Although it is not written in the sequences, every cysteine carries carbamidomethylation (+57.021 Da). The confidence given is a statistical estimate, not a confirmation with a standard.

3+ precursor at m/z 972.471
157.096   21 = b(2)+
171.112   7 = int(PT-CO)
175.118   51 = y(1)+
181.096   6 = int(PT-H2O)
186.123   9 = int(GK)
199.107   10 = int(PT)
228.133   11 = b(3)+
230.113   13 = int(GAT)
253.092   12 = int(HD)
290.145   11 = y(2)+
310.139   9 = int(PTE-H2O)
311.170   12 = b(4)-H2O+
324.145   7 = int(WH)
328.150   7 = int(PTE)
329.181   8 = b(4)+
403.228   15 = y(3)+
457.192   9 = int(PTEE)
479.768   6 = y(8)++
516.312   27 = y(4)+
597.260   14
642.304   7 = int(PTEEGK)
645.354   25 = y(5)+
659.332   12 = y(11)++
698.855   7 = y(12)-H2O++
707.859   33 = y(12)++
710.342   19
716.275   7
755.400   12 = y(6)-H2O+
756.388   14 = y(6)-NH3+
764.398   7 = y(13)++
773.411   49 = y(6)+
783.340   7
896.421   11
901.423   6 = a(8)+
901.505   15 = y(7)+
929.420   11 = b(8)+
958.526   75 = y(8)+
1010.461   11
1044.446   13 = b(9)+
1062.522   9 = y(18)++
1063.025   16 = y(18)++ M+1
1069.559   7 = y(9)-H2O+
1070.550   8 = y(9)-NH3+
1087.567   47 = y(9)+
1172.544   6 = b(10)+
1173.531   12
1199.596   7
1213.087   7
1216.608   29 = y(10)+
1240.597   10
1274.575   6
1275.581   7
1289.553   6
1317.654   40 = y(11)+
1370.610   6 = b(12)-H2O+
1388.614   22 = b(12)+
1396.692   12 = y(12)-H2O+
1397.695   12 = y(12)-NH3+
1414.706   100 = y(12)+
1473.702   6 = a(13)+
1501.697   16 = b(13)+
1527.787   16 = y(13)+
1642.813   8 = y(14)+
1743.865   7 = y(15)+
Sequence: VGATYNWHDKTDLPTEEGKQELIDR
Chance of being right: 0.99
Modifications: none | Calculated monoisotopic mass: 2914.4097 Da | Bonds covered: 21 of 24 | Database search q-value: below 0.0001 | Protein match: FAD dependent oxidoreductase (Fjoh_1858, A5FIT3) | Protein's organism: Flavobacterium johnsoniae | Precursor neutral mass: 2914.391 Da | Order taken from the database: V1-G2, Y5-W7

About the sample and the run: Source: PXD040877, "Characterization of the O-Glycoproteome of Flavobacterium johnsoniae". The sample originates from Flavobacterium johnsoniae UW101. Recorded for this sample: strain: UW101; material: soluble fraction; extract: SDS-PAGE gel bands, trypsin digest. Digestion: trypsin. Source instrument: Orbitrap Fusion Lumos.